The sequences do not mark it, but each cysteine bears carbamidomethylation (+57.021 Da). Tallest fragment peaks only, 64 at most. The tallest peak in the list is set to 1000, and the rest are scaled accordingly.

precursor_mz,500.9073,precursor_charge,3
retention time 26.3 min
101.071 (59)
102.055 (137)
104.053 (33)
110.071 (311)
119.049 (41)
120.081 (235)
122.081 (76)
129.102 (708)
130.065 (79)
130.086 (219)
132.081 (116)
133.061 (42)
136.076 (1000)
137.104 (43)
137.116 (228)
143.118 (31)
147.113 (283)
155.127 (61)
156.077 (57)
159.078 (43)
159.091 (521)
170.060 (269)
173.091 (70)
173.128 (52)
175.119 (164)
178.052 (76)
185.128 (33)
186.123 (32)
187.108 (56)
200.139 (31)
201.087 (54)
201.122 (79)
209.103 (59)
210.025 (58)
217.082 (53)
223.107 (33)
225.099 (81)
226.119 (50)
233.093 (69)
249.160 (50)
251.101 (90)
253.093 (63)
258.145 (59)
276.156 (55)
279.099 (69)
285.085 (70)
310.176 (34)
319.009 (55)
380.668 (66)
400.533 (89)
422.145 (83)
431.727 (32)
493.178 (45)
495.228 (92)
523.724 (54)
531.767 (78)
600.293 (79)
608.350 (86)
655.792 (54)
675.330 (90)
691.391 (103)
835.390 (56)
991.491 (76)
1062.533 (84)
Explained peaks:
* 147.113 = y1
* 310.176 = y2
* 691.391 = y5
* 431.727 = y7^2
* 991.491 = y8
* 1062.533 = y9
* 531.767 = y9^2
* 600.293 = y10^2
* 400.533 = y10^3
* 129.102 = y1-H2O
* 130.086 = y1-NH3
* 523.724 = b9-NH3^2
* 495.228 = precursor-NH3^3
* 173.091 = AE-CO internal
* 201.087 = AE internal
* 209.103 = HA internal
* 225.099 = DH-CO internal
* 253.093 = DH internal
* 101.071 = imm. Q
* 102.055 = imm. E
* 110.071 = imm. H
* 136.076 = imm. Y
* 159.091 = imm. W
Hits: {"WDHAEGNPRQYK": "almost certain"}
PTMs: none
Formula: C66H93N21O20
Theoretical neutral mass: 1499.6906 Da
Error: +6.3 ppm
Explained intensity: 58%
Protein: Collagen alpha-1(XII) chain (COL12A1, Q99715)
Residues the ladder does not order: W1-D2, G6-N7, P8-Q10

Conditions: Sample from Homo sapiens. Sample conditions: material: breast tumour tissue (FFPE) spiked with super-SILAC mix. Proteins were cut into peptides with trypsin. Fragmentation = HCD.